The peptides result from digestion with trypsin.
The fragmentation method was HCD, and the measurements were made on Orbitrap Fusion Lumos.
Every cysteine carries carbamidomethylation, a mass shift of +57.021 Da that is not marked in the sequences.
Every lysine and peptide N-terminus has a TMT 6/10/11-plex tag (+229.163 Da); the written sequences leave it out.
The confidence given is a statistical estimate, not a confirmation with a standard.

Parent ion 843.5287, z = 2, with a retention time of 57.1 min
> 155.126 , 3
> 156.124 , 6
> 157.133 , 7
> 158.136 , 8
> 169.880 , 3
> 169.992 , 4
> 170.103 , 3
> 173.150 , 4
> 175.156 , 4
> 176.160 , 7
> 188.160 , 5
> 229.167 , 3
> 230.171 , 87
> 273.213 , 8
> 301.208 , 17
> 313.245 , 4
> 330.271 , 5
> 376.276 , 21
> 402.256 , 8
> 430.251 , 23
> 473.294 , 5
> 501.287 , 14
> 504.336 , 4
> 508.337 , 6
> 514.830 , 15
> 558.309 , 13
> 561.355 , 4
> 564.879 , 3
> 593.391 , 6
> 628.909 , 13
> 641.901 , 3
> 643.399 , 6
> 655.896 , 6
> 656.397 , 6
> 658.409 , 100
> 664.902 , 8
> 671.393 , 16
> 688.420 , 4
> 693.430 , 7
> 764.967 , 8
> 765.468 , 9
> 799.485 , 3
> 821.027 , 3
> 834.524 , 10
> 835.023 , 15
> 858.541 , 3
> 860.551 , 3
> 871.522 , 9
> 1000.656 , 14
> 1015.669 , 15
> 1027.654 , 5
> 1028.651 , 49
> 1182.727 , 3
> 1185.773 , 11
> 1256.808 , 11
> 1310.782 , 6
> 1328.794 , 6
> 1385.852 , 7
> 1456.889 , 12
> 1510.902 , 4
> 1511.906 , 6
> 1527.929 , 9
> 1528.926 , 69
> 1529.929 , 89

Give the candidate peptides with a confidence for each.
AEAGLKPGQK (almost certain)

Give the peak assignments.
intact tag 230.171
a1 273.213
b1 301.208
y1 376.276
a2 402.256
b2 430.251
a3 473.294
b3 501.287
y2 504.336
y5(2+) 508.337
b6(2+) 514.830
b4 558.309
y3 561.355
y6(2+) 564.879
y7(2+) 593.391
y8(2+) 628.909
a5 643.399
b9(2+) 655.896
b9(2+) isotope 656.397
y4 658.409
b5 671.393
y9(2+) 693.430
precursor-18(2+) 834.524
precursor-17(2+) 835.023
a6 1000.656
y5 1015.669
b6 1028.651
b8 1182.727
y7 1185.773
y8 1256.808
b9 1310.782
y9 1385.852

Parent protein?
Valine--tRNA ligase (valS, Q5N3J4, Synechococcus sp.), residues 771 to 780.